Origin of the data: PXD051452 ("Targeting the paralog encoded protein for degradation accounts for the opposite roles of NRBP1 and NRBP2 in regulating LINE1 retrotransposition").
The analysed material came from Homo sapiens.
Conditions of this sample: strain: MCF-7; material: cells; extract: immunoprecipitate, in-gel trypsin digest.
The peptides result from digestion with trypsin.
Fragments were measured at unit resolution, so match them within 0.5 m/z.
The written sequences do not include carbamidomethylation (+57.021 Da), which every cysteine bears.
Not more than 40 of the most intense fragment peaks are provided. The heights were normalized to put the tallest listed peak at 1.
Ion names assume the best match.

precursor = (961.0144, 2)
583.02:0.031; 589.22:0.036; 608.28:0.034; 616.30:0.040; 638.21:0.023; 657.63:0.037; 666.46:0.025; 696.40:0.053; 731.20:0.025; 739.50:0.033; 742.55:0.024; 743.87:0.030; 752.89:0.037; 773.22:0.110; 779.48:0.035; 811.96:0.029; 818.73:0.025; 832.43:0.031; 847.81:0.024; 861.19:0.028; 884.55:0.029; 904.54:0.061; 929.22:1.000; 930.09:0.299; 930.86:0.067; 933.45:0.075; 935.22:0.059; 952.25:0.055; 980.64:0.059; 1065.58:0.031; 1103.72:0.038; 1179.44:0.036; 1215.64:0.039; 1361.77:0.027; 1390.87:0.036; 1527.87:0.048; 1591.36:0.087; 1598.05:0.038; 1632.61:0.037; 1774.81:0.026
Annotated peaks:
ion	m/z
b7	832.43
y14^2	861.19
y8	933.45
precursor-H2O^2	952.25
b9	1103.72
b15	1774.81
Top hit: TVVFQQERDQVM(+15.99)LALK
Assignment confidence: very likely
Theoretical neutral mass: 1920.0139 Da
Precursor error: +0.2 ppm
Cleavages seen: 5 of 15
Measured neutral mass: 1920.014 Da
Residues the ladder does not order: T1-V2, V3-E7, Q10-L15